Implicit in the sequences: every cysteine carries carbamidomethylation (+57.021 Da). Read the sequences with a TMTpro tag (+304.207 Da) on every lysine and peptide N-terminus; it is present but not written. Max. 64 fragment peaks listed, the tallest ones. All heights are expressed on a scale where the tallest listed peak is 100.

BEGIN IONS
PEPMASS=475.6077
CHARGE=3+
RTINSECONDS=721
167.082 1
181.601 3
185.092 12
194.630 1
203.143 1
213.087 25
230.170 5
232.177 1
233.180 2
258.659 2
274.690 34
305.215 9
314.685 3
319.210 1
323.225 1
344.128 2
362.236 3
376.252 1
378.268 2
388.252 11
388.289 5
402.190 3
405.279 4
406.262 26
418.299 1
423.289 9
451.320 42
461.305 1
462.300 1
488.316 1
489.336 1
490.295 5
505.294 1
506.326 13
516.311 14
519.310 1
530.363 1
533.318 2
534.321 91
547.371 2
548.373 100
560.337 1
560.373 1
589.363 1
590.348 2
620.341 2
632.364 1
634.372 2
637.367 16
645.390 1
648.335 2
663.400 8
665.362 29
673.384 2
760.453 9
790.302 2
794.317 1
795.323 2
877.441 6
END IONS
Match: TQMPDPK
Assignment confidence: 0.99
Next best: none in contention
PTMs: only the fixed ones
Formula: C50[13C]14H107N11[15N]4O18S
Precursor mass error: +1.6 ppm
Matched intensity: 83%
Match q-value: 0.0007
From protein: Zinc finger protein 706 (Znf706, Q9D115)
Order taken from the database: none
Fragment ions: PD-CO internal = 185.09, PD internal = 213.09, y2++ = 274.69, whole tag = 305.22, MPD internal = 344.13, a1 = 378.27, b1 = 406.26, y1 = 451.32, a2 = 506.33, b2-H2O = 516.31, y2-H2O = 530.36, b2 = 534.32, y2 = 548.37, a3 = 637.37, y3-H2O = 645.39, b3-NH3 = 648.34, y3 = 663.40, b3 = 665.36, y4 = 760.45, b5 = 877.44

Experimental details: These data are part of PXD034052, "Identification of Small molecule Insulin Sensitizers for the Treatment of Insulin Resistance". This sample is of Mus musculus origin. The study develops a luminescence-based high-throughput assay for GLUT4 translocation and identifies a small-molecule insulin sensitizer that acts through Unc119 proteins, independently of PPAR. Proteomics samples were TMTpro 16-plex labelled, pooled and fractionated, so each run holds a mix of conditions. The sample: multiplex: pooled TMTpro-16plex channels of mixed experimental conditions. Cleavage enzyme: trypsin. Precursors were fragmented using HCD; instrument: Orbitrap Eclipse.